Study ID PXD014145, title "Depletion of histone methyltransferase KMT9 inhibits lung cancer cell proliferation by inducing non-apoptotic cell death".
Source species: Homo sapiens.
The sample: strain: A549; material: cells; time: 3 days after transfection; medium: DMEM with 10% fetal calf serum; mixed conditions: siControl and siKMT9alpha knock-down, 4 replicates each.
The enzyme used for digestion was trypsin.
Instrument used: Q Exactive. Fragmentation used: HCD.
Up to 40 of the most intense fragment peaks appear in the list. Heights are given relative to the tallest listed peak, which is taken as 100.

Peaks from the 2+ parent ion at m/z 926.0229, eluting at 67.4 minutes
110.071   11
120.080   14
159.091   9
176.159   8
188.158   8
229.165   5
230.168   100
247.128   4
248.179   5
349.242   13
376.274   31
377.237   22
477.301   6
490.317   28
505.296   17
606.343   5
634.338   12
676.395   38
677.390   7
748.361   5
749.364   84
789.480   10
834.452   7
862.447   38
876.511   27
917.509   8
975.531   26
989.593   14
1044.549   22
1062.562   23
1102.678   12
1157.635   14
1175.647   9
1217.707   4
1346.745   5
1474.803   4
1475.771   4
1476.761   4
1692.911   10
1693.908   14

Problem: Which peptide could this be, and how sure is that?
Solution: (tmt)-FQEDIISIWNK(tmt)
Reliability: very strong, 99%
Not ruled out: -

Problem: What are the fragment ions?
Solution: 376.274 -> y1 +K(tmt); 490.317 -> y2 +N; 676.395 -> y3 +W; 789.480 -> y4 +I; 876.511 -> y5 +S; 989.593 -> y6 +I; 1102.678 -> y7 +I; 1217.707 -> y8 +D; 1346.745 -> y9 +E; 1474.803 -> y10 +Q; 377.237 -> b1 +(tmt)-F; 505.296 -> b2 +Q; 634.338 -> b3 +E; 749.364 -> b4 +D; 862.447 -> b5 +I; 975.531 -> b6 +I; 1062.562 -> b7 +S; 1175.647 -> b8 +I; 1475.771 -> b10 +WN; 1044.549 -> b7-H2O; 1157.635 -> b8-H2O; 349.242 -> a1; 477.301 -> a2; 606.343 -> a3; 834.452 -> a5; 917.509 -> precursor-NH3 2+; 120.080 -> Imm-F; 159.091 -> Imm-W; 230.168 -> tag ion

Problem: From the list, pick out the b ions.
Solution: b1, b2, b3, b4, b5, b6, b7, b8 and b10.